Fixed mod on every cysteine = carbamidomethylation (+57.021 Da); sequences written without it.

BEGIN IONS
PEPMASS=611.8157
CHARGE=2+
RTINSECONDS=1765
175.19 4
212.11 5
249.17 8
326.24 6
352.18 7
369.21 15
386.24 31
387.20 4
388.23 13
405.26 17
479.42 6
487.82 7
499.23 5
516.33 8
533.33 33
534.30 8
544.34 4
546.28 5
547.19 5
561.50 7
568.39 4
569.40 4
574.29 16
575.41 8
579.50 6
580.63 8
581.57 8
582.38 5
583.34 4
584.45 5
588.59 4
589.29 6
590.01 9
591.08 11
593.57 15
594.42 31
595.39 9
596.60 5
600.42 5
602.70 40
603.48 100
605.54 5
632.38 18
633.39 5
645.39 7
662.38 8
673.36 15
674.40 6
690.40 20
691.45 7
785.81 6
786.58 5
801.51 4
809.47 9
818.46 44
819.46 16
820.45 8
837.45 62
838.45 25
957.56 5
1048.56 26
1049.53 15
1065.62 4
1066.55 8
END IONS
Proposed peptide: (pyro)-QHRWVFPNR
Certainty: very strong
Modifications: cyclisation to pyroglutamate on the N-terminus
Monoisotopic mass: 1221.6156 Da
Precursor mass error: +1.1 ppm
Intensity explained: 57%
Bonds covered: 6 of 8
Residues whose order the peaks leave open: Q1-H2, P7-N8
Fragment matches:
837.45	b6
818.46	y6
602.70	parent-18^2+
533.33	y4
386.24	y3
1048.56	b8
838.45	b6 isotope
690.40	b5
632.38	y5
405.26	b3
574.29	b4-17
369.21	y3-17
1049.53	b8 isotope
673.36	b5-17
388.23	b3-17
809.47	a6
534.30	y4 isotope
516.33	y4-17
249.17	b2
662.38	a5
575.41	b4-17 isotope
691.45	b5 isotope
487.82	y7^2+
674.40	b5-17 isotope
633.39	y5 isotope
957.56	y7-17
175.19	y1
801.51	y6-17

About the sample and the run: The sample: run type: standard; material: synthetic tryptic peptide pool. Fragmentation: CID; instrument: Orbitrap Fusion ETD. Low-resolution MS/MS; allow 0.5 m/z on fragment masses. Source: synthetic peptides.